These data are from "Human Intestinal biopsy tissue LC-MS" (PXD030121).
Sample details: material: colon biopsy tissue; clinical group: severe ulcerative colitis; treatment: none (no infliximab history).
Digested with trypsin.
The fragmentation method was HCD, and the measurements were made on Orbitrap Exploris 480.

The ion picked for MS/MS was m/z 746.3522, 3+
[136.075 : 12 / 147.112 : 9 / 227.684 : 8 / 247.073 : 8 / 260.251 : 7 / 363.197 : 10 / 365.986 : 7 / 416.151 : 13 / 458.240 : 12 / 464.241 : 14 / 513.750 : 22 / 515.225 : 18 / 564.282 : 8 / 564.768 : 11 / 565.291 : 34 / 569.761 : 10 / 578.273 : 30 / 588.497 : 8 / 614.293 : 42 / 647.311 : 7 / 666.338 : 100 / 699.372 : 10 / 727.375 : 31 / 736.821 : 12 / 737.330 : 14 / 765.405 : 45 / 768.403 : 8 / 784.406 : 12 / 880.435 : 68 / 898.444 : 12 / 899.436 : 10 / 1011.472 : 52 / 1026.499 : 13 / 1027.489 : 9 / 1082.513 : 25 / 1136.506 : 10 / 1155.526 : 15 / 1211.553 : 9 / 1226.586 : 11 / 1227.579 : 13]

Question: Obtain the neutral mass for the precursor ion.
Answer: That works out to 2236.035 Da: (m/z − 1.00728) × 3.

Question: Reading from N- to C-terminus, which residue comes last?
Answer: Arginine (R).

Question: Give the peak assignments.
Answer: 666.338 [y6], 880.435 [y8], 1011.472 [y9], 765.405 [y7], 614.293 [b5], 565.291 [y5], 727.375 [b6], 578.273 [b11++], 1082.513 [y10], 513.750 [b10++], 515.225 [b4], 1155.526 [b11], 464.241 [y4], 737.330 [b14++ iso1], 1227.579 [b12 iso1], 1026.499 [b10], 416.151 [b3], 784.406 [b7], 898.444 [b9], 736.821 [b14++], 136.075 [imm. Y], 1226.586 [b12], 363.197 [y3], 569.761 [b11-NH3++], 1211.553 [y11], 247.073 [internal MD]

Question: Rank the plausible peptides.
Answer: YDHVVLGGGQEAMDVTTTSTR - 99%

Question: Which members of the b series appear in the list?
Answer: b3, b4, b5, b6, b7, b9, b10, b11, b12 and b14.